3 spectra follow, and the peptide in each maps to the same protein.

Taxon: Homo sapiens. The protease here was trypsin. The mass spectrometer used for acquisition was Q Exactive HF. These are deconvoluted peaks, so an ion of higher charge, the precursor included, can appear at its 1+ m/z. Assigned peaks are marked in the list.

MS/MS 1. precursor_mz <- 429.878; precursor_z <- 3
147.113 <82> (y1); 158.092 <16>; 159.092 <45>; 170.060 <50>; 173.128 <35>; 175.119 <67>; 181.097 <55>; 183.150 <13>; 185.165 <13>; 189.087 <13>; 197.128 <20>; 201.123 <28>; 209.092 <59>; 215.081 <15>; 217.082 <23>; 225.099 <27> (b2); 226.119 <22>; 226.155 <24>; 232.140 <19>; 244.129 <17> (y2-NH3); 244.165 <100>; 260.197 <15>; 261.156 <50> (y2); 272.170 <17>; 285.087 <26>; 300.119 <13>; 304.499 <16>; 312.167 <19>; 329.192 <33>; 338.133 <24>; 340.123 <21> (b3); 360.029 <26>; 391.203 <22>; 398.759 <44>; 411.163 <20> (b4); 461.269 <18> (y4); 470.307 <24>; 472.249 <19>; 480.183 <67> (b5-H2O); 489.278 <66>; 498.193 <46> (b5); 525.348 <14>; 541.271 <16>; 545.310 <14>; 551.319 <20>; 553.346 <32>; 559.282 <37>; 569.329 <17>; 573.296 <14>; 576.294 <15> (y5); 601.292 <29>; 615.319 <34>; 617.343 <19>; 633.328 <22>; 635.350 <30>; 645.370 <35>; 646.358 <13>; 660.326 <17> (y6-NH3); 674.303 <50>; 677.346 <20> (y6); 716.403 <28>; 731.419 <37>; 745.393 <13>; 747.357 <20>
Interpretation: HSDASLTDTVNK (0.99)

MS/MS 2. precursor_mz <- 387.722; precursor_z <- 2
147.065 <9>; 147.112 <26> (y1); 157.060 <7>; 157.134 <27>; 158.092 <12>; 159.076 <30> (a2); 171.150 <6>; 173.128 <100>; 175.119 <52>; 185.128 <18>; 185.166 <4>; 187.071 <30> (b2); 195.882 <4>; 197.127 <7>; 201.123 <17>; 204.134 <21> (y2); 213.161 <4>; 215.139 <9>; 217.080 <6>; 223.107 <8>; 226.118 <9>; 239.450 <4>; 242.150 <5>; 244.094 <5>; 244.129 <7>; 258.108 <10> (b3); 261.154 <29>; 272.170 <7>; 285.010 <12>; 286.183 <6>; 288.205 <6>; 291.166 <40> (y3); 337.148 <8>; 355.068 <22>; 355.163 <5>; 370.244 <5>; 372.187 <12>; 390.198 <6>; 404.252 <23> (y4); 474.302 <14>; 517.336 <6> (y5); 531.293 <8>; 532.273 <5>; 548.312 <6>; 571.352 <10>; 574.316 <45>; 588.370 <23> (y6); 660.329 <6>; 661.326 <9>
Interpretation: GEAIISGK (0.99)

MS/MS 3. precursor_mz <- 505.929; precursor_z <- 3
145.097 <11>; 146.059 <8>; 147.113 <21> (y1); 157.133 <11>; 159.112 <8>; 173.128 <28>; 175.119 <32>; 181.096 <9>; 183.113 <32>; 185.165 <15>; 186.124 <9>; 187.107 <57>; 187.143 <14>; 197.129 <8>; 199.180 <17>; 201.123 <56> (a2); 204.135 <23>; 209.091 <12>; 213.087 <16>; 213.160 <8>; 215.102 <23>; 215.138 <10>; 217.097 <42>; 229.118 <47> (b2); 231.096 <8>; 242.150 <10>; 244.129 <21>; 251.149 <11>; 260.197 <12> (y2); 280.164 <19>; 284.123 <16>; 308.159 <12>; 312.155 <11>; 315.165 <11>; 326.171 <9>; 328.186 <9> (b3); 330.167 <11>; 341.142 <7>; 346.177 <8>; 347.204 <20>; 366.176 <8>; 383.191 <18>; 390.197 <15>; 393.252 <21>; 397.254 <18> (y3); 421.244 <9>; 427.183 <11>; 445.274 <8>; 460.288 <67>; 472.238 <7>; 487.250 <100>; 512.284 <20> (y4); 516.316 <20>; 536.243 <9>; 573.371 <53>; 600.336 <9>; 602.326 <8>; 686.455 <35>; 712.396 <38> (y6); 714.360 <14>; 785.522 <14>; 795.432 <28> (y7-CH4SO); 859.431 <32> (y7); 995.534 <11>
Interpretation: LDVETVM[Oxidation]SIDHLK (0.99)

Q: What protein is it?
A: Protein TASOR (TASOR, Q9UK61).